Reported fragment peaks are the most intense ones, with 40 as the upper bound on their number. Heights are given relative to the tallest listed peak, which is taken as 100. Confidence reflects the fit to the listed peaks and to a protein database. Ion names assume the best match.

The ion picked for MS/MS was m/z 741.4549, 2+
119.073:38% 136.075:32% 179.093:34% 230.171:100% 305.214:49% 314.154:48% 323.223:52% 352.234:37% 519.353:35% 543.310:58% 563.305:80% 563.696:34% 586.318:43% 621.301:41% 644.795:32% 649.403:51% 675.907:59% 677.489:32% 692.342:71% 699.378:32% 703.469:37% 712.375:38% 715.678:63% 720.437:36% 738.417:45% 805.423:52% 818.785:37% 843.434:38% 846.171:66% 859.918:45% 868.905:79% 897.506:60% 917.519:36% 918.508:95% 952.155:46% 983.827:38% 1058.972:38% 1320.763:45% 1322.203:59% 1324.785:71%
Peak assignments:
677.489  y3 +LLK[+304.2071]
563.305  b2 +[+304.2071]-EE
692.342  b3 +E
805.423  b4 +L
918.508  b5 +L
305.214  tag ion
Possible identities:
1) [+304.2071]-EEELLLK[+304.2071]: 50%
2) [+304.2071]-EELELLK[+304.2071]: 35%
3) none of these: 15%
Precursor neutral mass: 1480.895 Da

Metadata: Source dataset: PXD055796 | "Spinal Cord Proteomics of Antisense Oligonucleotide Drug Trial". The material is from Homo sapiens. The sample was digested using trypsin. Instrument: Orbitrap Astral, HCD.